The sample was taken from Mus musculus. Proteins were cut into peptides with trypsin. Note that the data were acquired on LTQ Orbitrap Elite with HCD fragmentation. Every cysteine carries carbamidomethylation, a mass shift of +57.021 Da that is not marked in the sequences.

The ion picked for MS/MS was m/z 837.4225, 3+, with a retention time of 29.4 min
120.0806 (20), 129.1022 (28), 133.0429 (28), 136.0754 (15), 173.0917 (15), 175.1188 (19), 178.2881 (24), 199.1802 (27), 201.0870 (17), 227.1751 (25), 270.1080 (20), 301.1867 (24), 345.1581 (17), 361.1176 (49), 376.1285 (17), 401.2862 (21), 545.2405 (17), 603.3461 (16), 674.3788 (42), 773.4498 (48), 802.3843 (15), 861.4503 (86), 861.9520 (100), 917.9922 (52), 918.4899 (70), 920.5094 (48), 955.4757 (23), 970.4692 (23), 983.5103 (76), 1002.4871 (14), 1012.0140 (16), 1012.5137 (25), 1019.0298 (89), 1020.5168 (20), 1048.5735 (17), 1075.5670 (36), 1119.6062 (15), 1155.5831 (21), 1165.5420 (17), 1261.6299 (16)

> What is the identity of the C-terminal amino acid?
Arginine, symbol R.

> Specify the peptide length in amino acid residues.
The peptide has 22 residues.

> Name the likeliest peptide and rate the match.
AECLAMLGRYPEAQFVASDILR (99%)

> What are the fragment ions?
- immonium F, 120.08
- immonium C(cam), 133.04
- immonium Y, 136.08
- a2, 173.09
- y1, 175.12
- internal IL-28, 199.18
- b2, 201.09
- internal IL, 227.18
- internal CLA, 345.16
- b3, 361.12
- y3, 401.29
- b5, 545.24
- y5, 603.35
- y6, 674.38
- y7, 773.45
- y15^2+, 861.45
- y15^2+ isotope, 861.95
- y16^2+, 917.99
- y16^2+ isotope, 918.49
- y8, 920.51
- y17^2+, 983.51
- b9, 1002.49
- y18^2+, 1019.03
- y9, 1048.57
- y19^2+, 1075.57
- y10, 1119.61
- y20^2+, 1155.58
- b10, 1165.54

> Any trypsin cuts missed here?
1, on the C-terminal side of R9.